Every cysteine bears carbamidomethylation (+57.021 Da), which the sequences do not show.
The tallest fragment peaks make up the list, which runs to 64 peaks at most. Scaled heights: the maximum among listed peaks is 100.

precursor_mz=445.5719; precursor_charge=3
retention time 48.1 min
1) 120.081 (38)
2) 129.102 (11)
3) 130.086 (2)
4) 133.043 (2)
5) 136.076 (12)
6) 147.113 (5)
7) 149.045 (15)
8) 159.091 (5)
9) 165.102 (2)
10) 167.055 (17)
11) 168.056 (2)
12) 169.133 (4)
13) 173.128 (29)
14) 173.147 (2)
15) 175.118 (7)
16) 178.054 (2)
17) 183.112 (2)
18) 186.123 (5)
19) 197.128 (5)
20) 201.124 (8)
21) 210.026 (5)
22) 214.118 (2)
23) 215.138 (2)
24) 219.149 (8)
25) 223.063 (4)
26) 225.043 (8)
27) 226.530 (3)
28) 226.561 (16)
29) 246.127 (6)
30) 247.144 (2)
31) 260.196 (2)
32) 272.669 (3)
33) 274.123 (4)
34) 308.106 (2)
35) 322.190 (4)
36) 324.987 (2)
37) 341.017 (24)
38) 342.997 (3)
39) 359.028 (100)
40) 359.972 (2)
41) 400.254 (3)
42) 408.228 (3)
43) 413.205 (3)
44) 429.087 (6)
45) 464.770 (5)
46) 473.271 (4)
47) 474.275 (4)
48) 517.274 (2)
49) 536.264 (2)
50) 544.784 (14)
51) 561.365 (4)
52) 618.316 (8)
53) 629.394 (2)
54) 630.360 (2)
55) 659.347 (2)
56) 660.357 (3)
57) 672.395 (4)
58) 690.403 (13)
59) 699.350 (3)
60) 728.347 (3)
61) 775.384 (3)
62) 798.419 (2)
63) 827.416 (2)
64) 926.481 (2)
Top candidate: VFCLVGDVNRR, very strong
Mods: only the fixed ones; Elemental formula: C57H95N19O16S; Precursor mass error: +1.0 ppm; Cleavages seen: 6 of 10; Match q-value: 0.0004; Observed mass: 1333.694 Da; Order taken from the database: V5-D7, V8-R10
Annotation: 120.08 is imm. F, 133.04 is imm. C(cam), 175.12 is y1+, 219.15 is a2+, 247.14 is b2+, 272.67 is y4++, 408.23 is y7++, 464.77 is y8++, 544.78 is y9++, 618.32 is y10++, 699.35 is y6-NH3+, 798.42 is y7-NH3+

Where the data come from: Material from Fervidobacterium pennivorans DSM 9078 was analysed. Experimental condition: strain: DSM 9078; genome: CP003260. enzyme=trypsin. The measurements were made on Orbitrap Exploris 480.